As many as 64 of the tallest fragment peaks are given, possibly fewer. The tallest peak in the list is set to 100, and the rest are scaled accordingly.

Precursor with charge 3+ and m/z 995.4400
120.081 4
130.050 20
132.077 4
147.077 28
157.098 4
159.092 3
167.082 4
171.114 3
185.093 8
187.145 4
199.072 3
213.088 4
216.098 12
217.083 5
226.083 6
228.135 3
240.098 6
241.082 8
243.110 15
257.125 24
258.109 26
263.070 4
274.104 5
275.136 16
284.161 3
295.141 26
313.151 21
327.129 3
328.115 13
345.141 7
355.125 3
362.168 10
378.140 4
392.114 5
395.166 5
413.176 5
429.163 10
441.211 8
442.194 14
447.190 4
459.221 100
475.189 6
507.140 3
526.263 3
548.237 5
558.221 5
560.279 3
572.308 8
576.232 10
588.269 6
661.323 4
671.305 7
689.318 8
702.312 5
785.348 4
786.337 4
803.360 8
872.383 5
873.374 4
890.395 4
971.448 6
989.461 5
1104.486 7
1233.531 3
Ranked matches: {"TPDDFLNSVDEM[+15.9949]DTGDTINQSTLPSQQ": "confident, 99%"}
Modifications: oxidation on M12 | Calculated mass: 2983.2877 Da | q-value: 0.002 | Measured neutral mass: 2983.298 Da | Specificity: one end was not made by the enzyme | Residues the ladder does not order: T1-D4, M12-T22
Explained peaks:
y1 147.077
y2 275.136
y3 362.168
y4 459.221
y5 572.308
b4 429.163
b5 576.232
b6 689.318
b7 803.360
b8 890.395
b9 989.461
b10 1104.486
b11 1233.531
y1-NH3 130.050
y2-H2O 257.125
y2-NH3 258.109
y3-NH3 345.141
y4-H2O 441.211
y4-NH3 442.194
b5-H2O 558.221
b6-H2O 671.305
b7-H2O 785.348
b7-NH3 786.337
b8-H2O 872.383
b8-NH3 873.374
b9-H2O 971.448
a2 171.114
a5 548.237
a6 661.323
internal PS-CO 157.098
internal PS-H2O 167.082
internal PS 185.093
internal DT-H2O 199.072
internal PD 213.088
internal QS 216.098
internal DT 217.083
internal LN 228.135
internal NQ 243.110
internal M[+15.9949]D 263.070
internal DTG 274.104
internal PSQ-H2O 295.141
internal PSQ 313.151
internal PDD 328.115
internal DEM[+15.9949] 392.114
internal DEM[+15.9949]D 507.140
internal PDDFL 588.269
internal PDDFLN 702.312
imm. F 120.081

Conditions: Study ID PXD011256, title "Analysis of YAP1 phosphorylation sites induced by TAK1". Source organism: Homo sapiens. Experimental condition: strain: HEK293T; material: cells; genotype: Flag-YAP with HA-TAK1 kinase-dead overexpression; extract: anti-Flag immunoprecipitate (YAP). Digestion was done with trypsin. Which instrument and fragmentation? LTQ Orbitrap Elite and HCD.